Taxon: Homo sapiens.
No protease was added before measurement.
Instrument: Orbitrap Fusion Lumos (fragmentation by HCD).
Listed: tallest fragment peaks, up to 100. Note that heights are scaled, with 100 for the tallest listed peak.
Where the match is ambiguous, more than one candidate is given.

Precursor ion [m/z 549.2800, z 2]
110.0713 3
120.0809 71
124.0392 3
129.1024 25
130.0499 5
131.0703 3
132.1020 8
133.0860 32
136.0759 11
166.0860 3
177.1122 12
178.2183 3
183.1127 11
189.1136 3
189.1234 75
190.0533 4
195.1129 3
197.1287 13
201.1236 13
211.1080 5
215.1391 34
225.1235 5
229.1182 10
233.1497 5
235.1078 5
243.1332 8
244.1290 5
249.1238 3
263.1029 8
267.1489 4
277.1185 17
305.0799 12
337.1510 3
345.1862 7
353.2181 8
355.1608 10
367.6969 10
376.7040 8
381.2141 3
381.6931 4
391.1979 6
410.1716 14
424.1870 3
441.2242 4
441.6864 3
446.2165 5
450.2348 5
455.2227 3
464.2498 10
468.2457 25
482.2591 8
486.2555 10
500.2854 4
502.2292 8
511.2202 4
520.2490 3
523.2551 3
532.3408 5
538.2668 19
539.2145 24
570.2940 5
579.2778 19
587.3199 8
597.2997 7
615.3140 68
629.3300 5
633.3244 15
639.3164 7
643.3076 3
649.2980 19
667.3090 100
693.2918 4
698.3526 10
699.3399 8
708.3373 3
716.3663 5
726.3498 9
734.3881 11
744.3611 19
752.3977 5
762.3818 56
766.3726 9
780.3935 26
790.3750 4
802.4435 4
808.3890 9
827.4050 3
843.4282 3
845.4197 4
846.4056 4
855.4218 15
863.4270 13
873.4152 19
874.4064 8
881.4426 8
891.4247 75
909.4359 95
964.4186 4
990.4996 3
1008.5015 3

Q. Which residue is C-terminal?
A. A (alanine).

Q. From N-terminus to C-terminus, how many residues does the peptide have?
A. It contains 9 residues.

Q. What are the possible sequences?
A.
- EIKDFFEVA, 0.99

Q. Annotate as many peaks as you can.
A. y2 +VA 189.1234; y7 855.4218; b2 +EI 243.1332; b4 +KD 486.2555; b5 +F 633.3244; b6 +F 780.3935; b7 +E 909.4359; b7(2+) 455.2227; b8 +V 1008.5015; b2-H2O 225.1235; b3-H2O 353.2181; b4-H2O 468.2457; b5-H2O 615.3140; b6-H2O 762.3818; b6-H2O(2+) 381.6931; b7-H2O 891.4247; b7-H2O(2+) 446.2165; b8-H2O 990.4996; a2 215.1391; a6 752.3977; a7 881.4426; internal EV-CO 201.1236; internal EV-H2O 211.1080; internal EV 229.1182; internal DF-CO 235.1078; internal KD 244.1290; internal FE-CO 249.1238; internal DF 263.1029; internal FE 277.1185; internal KDF 391.1979; internal DFF 410.1716; internal FFE 424.1870; internal FFEV 523.2551; internal KDFF 538.2668; internal DFFE 539.2145; Imm-F 120.0809

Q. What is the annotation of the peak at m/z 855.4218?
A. m/z 855.4218 represents y7, namely the last 7 residues (KDFFEVA), charge 1+.

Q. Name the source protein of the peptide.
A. Exocyst complex component 1 (EXOC1, Q9NV70), residues 421 to 429.

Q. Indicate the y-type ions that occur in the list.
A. y2 and y7.

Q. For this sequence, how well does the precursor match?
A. Calculation gives m/z 549.2793, hence an error of +1.2 ppm.